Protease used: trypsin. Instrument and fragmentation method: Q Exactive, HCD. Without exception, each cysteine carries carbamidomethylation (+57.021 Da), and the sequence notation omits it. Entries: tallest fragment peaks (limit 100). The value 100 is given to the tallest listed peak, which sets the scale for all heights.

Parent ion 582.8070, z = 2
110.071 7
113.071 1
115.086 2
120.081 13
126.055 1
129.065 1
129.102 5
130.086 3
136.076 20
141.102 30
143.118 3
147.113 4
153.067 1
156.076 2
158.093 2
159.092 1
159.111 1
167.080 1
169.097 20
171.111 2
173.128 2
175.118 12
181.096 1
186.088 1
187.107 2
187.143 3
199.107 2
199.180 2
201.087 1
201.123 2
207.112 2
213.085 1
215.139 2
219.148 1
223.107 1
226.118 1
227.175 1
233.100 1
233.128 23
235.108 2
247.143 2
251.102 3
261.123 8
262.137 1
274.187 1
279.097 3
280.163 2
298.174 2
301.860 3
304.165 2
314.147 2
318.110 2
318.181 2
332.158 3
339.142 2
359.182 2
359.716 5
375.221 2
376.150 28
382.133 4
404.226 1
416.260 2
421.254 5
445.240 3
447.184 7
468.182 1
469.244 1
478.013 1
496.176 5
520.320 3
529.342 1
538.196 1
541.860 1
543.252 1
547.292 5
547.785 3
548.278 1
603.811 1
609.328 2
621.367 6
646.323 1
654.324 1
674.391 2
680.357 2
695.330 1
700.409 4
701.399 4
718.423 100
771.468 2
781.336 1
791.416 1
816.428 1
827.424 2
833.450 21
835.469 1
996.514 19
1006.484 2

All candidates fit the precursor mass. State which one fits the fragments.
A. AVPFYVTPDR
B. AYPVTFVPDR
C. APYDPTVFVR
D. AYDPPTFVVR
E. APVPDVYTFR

Candidate C.

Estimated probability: 99%
Fragment ions: 120.081 = imm(F), 136.076 = imm(Y), 141.102 = a2, 158.093 = y1-NH3, 169.097 = b2, 171.111 = PT-CO internal, 173.128 = TV-CO internal, 175.118 = y1, 181.096 = PT-H2O internal, 199.107 = PT internal, 201.123 = TV internal, 213.085 = DP internal, 219.148 = VF-CO internal, 233.128 = PY-CO internal, 247.143 = VF internal, 251.102 = YD-CO internal, 261.123 = PY internal, 274.187 = y2, 279.097 = YD internal, 280.163 = PTV-H2O internal, 298.174 = PTV internal, 304.165 = a3, 314.147 = b3-H2O, 332.158 = b3, 359.716 = y6 2+, 376.150 = PYD internal, 404.226 = y3-NH3, 421.254 = y3, 445.240 = PTVF internal, 447.184 = b4, 520.320 = y4, 547.292 = y9 2+, 621.367 = y5, 700.409 = y6-H2O, 701.399 = y6-NH3, 718.423 = y6, 816.428 = y7-NH3, 833.450 = y7, 996.514 = y8